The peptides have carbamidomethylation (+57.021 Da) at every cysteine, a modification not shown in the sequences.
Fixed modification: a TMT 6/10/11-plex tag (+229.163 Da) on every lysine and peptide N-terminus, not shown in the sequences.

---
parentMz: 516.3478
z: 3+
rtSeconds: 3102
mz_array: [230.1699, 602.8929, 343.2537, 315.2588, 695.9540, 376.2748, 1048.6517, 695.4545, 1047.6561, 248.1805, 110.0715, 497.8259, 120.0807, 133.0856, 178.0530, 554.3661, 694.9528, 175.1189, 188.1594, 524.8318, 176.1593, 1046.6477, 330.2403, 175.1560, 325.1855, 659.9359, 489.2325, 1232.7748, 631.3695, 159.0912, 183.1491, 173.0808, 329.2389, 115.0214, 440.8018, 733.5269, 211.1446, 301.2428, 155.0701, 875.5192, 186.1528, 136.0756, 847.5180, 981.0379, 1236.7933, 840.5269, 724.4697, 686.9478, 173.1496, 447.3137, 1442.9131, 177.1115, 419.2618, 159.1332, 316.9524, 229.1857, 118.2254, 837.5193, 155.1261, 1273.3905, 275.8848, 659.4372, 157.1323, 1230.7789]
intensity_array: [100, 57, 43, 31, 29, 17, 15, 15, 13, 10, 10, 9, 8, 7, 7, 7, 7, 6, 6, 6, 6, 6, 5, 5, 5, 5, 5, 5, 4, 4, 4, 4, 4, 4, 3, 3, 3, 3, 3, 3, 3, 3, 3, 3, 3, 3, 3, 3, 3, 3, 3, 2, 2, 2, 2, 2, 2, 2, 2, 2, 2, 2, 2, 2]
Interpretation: LPLNFKK, very strong
Theoretical neutral mass: 1546.0215 Da; Bond coverage: 6 of 6; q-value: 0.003; Precursor neutral mass: 1546.022 Da
Peak assignments: immonium F at 120.08; tag ion at 230.17; a1 at 315.26; int PLN at 325.19; b1 at 343.25; y1 at 376.27; y3 2+ at 440.80; y4 2+ at 497.83; y5 2+ at 554.37; y6 2+ at 602.89; y2 at 733.53

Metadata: Digestion was done with trypsin.